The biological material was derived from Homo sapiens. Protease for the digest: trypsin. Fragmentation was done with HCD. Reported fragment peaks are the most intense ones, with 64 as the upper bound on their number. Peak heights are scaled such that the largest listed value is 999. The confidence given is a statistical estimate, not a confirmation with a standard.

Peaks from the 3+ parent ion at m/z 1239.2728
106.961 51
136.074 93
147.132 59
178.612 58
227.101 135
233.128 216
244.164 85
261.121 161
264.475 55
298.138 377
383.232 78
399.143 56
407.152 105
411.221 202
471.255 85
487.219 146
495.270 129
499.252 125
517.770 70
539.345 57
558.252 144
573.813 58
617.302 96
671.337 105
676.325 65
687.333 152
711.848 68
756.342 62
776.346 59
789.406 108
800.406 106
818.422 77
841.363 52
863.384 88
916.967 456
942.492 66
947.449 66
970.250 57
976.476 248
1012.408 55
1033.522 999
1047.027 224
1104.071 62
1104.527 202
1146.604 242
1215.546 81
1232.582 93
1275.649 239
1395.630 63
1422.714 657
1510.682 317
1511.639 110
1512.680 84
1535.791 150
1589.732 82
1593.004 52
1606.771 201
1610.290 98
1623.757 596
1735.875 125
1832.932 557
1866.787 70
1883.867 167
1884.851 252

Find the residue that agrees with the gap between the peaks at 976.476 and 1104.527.
gap=128.051; residue=glutamine (Q); residue mass=128.059

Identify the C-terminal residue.
Lysine [K].

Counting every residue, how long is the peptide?
Its length is 32 residues.

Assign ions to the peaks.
[(136.074, "Y immonium"), (227.101, "internal PE"), (233.128, "internal PY-CO"), (244.164, "y2"), (261.121, "internal PY"), (298.138, "internal PEA"), (407.152, "internal QYD"), (411.221, "internal PEAI"), (471.255, "a6"), (487.219, "internal PYPE"), (495.270, "y4"), (499.252, "b6"), (558.252, "internal PYPEA"), (573.813, "y9++"), (671.337, "internal PYPEAI"), (676.325, "internal PFFFH"), (687.333, "internal PEAIFE"), (789.406, "y6"), (863.384, "b9"), (916.967, "y15++"), (976.476, "b10"), (1033.522, "y8"), (1047.027, "y17++"), (1104.527, "b11"), (1146.604, "y9"), (1215.546, "b12-NH3"), (1232.582, "b12"), (1275.649, "y10"), (1395.630, "b13"), (1422.714, "y11"), (1510.682, "b14"), (1535.791, "y12"), (1623.757, "b15"), (1735.875, "y14"), (1832.932, "y15"), (1883.867, "b17")]

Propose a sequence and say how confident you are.
SPGSGLYSNLQQYDLPYPEAIFELPFFFHNPK
ID confidence: near certain

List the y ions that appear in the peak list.
y2, y4, y6, y8, y9, y10, y11, y12, y14, y15 and y17.

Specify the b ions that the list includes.
b6, b9, b10, b11, b12, b13, b14, b15 and b17.

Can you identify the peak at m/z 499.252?
For m/z 499.252, the assignment is b6: the first 6 residues (SPGSGL), charge 1+.